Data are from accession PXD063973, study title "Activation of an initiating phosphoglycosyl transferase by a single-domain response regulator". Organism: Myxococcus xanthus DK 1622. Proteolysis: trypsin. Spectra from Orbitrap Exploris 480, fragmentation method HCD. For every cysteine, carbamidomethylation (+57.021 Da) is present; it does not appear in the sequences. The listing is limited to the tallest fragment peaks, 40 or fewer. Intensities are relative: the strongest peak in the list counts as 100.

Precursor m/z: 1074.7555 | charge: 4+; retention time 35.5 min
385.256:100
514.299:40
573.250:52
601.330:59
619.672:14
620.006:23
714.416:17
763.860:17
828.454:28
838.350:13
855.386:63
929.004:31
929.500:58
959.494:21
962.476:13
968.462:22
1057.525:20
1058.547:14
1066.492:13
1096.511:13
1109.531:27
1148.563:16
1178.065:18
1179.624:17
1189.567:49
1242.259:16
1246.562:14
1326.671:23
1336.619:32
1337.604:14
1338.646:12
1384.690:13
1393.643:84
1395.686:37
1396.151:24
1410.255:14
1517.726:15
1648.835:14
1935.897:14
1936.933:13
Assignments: 385.256 -> y3 | 514.299 -> y4 | 601.330 -> y5 | 714.416 -> y6 | 828.454 -> y7 | 959.494 -> y8 | 1189.567 -> y10 | 1336.619 -> y11 | 1393.643 -> y12 | 573.250 -> b5 | 855.386 -> b8 | 838.350 -> b8-NH3 | 1246.562 -> b13-H2O
Hits:
1. SDIQEPNAPGSPAPDEAPTRPAEYIADIGFDDMNLSEPIR (45%)
2. SDIQEPNAPGSPAPDEAPTRPAEYIADIGFDDMNLSEPLR (45%)
Neutral mass: 4294.993 Da